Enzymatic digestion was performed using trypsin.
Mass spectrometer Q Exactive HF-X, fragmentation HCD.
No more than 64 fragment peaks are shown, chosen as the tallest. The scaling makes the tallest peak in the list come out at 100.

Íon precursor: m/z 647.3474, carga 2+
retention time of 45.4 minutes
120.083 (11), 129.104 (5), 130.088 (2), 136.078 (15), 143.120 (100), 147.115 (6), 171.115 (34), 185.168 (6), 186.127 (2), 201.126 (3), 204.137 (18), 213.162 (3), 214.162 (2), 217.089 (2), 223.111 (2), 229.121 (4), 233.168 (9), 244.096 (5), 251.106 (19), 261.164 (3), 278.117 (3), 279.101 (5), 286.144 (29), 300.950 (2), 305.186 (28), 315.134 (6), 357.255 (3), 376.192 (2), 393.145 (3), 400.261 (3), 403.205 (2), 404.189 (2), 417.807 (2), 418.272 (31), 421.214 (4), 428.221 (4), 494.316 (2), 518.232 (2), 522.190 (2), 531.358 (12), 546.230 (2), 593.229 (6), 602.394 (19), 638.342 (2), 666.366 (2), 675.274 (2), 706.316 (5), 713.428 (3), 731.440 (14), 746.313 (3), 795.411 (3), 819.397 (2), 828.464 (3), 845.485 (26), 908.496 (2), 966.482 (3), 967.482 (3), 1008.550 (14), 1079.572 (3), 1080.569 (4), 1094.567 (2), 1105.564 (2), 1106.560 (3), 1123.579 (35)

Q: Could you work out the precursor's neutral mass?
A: From (m/z − 1.00728) × 2 we get 1292.680 Da.

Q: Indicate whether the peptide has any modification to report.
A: No reportable modification.

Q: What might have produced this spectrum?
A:
1) GIDYNEAILTGK (confidence 0.99)

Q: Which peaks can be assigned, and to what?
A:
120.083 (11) [none], 129.104 (5) [y1-18], 130.088 (2) [y1-17], 136.078 (15) [immonium Y], 143.120 (100) [a2], 147.115 (6) [y1], 171.115 (34) [b2], 185.168 (6) [none], 186.127 (2) [y2-18], 201.126 (3) [ID-28 internal], 204.137 (18) [y2], 213.162 (3) [none], 214.162 (2) [none], 217.089 (2) [none], 223.111 (2) [none], 229.121 (4) [ID internal], 233.168 (9) [none], 244.096 (5) [NE internal], 251.106 (19) [DY-28 internal], 261.164 (3) [none], 278.117 (3) [YN internal], 279.101 (5) [DY internal], 286.144 (29) [b3], 300.950 (2) [none], 305.186 (28) [y3], 315.134 (6) [NEA internal], 357.255 (3) [none], 376.192 (2) [none], 393.145 (3) [DYN internal], 400.261 (3) [y4-18], 403.205 (2) [none], 404.189 (2) [none], 417.807 (2) [none], 418.272 (31) [y4], 421.214 (4) [none], 428.221 (4) [NEAI internal], 494.316 (2) [none], 518.232 (2) [none], 522.190 (2) [DYNE internal], 531.358 (12) [y5], 546.230 (2) [b5-17], 593.229 (6) [none], 602.394 (19) [y6], 638.342 (2) [prec-18^2], 666.366 (2) [none], 675.274 (2) [b6-17], 706.316 (5) [none], 713.428 (3) [y7-18], 731.440 (14) [y7], 746.313 (3) [b7-17], 795.411 (3) [none], 819.397 (2) [none], 828.464 (3) [y8-17], 845.485 (26) [y8], 908.496 (2) [none], 966.482 (3) [none], 967.482 (3) [none], 1008.550 (14) [y9], 1079.572 (3) [none], 1080.569 (4) [none], 1094.567 (2) [none], 1105.564 (2) [y10-18], 1106.560 (3) [y10-17], 1123.579 (35) [y10]
Probably mixed in: FIDLNEDGEIEGDHPIK [z=3] - b2 261.16, y3 357.26, b3 376.19, y4 494.32, y6 666.37, y7 795.41, y8 908.50, y10 1094.57